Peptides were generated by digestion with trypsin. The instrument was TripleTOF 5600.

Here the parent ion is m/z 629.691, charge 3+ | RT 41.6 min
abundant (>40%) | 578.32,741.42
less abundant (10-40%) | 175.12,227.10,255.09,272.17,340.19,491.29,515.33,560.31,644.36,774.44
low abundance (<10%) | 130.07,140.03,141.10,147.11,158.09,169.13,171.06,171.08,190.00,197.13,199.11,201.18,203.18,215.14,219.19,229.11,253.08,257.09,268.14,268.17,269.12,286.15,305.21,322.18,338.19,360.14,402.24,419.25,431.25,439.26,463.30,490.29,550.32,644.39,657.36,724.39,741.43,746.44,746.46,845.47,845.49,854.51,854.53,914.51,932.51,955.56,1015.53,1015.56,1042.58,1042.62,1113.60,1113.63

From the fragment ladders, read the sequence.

With a charge of 3+, the precursor at m/z 629.691 amounts to 1886.051 Da as a neutral molecule.

From the C-terminus, the y series, with water plus one proton (19.018) as its origin:
y1 175.12: +156.10 = R
y3 402.24: +227.12 = a gap that may be A + R, or L/I + N, or Q + V (this step gives no order)
y4 515.33: +113.09 = L/I
y5 644.36: +129.03 = E
y6 741.43: +97.07 = P
y7 854.51: +113.08 = L/I
y8 955.56: +101.05 = T
y9 1042.58: +87.02 = S
y10 1113.63: +71.05 = A
Subtracting the last y ion from MH+: 773.43 = a gap that this step does not resolve

Reading the b ions from the N-terminus, with a proton (1.007) as the start:
b1 491.29: +490.28 = W with the terminal +304.21
b2 578.32: +87.03 = S
b4 774.44: +196.12 = a gap that may be P + V (this step gives no order)
b5 845.49: +71.05 = A
b6 932.51: +87.02 = S

Reading, N- to C-terminus: (+304.21)-WS[196.12 Da]ASTLPEL[227.12 Da]R (unresolved stretches are given as masses). Read L as L or I.

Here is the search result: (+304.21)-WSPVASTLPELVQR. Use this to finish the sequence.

PV weighs 196.121, for the gap of 196.12.
VQ weighs 227.127, for the gap of 227.12.
Calculated mass 1886.057 Da; observed 1886.051 Da.

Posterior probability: 0.99
Peak labels:
y(1)-NH3	158.09
internal PV-CO	169.13
y(1)	175.12
internal PV	197.13
internal PE-CO	199.11
internal TL	215.14
internal PE	227.10
internal PVA	268.17
y(2)-NH3	286.15
cleaved tag	305.21
internal LPE	340.19
y(3)	402.24
y(7)-NH3^2	419.25
internal PELV	439.26
a(1)	463.30
b(1)	491.29
y(4)	515.33
a(2)	550.32
b(2)-H2O	560.31
b(2)	578.32
y(5)	644.36
b(3)-H2O	657.36
y(6)-NH3	724.39
y(6)	741.43
b(4)	774.44
b(5)	845.49
y(7)	854.51
b(6)-H2O	914.51
b(6)	932.51
y(8)	955.56
b(7)-H2O	1015.56
y(9)	1042.58
y(10)	1113.63